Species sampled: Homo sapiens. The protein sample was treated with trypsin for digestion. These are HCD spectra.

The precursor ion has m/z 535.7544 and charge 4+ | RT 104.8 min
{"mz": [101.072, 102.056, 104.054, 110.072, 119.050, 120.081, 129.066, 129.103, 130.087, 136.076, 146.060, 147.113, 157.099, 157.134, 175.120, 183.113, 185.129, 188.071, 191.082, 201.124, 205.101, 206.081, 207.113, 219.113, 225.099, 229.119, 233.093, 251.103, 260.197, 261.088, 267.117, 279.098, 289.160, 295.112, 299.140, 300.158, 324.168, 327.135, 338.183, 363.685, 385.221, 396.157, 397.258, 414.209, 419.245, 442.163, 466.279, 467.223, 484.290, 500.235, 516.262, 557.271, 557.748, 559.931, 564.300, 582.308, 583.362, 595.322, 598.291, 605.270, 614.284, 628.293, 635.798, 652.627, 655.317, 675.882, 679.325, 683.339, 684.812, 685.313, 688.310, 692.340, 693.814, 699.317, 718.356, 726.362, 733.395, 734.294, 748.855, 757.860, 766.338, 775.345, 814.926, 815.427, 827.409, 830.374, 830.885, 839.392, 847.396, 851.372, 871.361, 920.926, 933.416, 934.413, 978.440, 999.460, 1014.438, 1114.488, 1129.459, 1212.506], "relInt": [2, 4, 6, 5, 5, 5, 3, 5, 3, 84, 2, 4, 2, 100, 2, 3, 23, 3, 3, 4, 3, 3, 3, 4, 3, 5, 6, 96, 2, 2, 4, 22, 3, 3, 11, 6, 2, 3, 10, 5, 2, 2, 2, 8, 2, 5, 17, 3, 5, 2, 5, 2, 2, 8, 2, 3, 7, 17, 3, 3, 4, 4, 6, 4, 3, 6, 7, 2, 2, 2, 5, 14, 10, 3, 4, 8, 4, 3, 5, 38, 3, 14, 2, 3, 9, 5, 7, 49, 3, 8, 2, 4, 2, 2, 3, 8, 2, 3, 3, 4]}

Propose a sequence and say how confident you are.
1. ALDYYMLRN(deam)GDTMEYRK - 0.99

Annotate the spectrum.
a2 157.13
int. DY-CO 251.10
Imm-Y 136.08
y13++ 839.39
y12++ 757.86
b2 185.13
int. DY 279.10
y3 466.28
y4 595.32
y11++ 692.34
int. YY-CO 299.14
y6 827.41
y13+++ 559.93
y8 999.46
y5 726.36
y6++ 414.21
y13-NH3++ 830.89
b3 300.16
Imm-M 104.05
y10++ 635.80
y12-H2O++ 748.86
int. DYY 442.16
int. LD 229.12
y5++ 363.69
int. MLRN(deam) 516.26
y1-H2O 129.10
y14+++ 614.28
int. YM-CO 267.12
int. LD-CO 201.12
Imm-E 102.06
y15+++ 652.63
y1 147.11
y14++ 920.93
y9 1114.49
int. YM 295.11
int. YY 327.14
y1-NH3 130.09
y4-H2O++ 289.16
y15++ 978.44
int. YMLR 564.30
y8++ 500.24
int. LRN(deam) 385.22
y9++ 557.75
y11-H2O++ 683.34

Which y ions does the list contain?
y1, y3, y4, y5, y6, y8, y9, y10, y11, y12, y13, y14 and y15.